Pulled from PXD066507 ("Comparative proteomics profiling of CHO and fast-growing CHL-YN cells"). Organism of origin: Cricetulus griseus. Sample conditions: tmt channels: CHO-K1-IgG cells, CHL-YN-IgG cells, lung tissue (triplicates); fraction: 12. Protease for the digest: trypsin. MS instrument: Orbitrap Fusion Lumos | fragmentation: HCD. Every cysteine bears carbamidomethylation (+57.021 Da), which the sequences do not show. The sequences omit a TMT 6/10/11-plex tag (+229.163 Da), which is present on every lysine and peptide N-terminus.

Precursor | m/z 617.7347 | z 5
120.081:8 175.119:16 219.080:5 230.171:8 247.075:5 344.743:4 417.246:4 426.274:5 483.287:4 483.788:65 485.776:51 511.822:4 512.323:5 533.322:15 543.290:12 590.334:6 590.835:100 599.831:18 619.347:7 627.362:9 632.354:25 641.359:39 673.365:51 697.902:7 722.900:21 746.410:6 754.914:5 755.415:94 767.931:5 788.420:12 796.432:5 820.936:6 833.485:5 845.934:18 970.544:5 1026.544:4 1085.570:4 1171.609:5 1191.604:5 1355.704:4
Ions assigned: 120.081 = F immonium, 175.119 = y1, 219.080 = internal DM-CO, 230.171 = intact tag, 247.075 = internal DM, 344.743 = b2++, 417.246 = y4++, 426.274 = b3++, 483.788 = b4++, 485.776 = y5++, 533.322 = b5++, 543.290 = y6++, 590.835 = b6++, 599.831 = y7++, 632.354 = b7-H2O++, 641.359 = b7++, 673.365 = y8++, 697.902 = b8++, 722.900 = y9++, 746.410 = b9-H2O++, 755.415 = b9++, 788.420 = y10++, 796.432 = internal DHWK, 820.936 = b10++, 833.485 = y4, 845.934 = y11++, 970.544 = y5, 1085.570 = y6
Proposed peptide: TKYDVDTLDMVFLDHWKDR [0.99]
Mods: only the fixed ones
Elemental formula: C132[13C]12H221N30[15N]3O39S
Matched intensity: 91%
Bond coverage: 15 of 18
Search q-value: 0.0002
Stretches of unproven order: T1-K2, W16-D18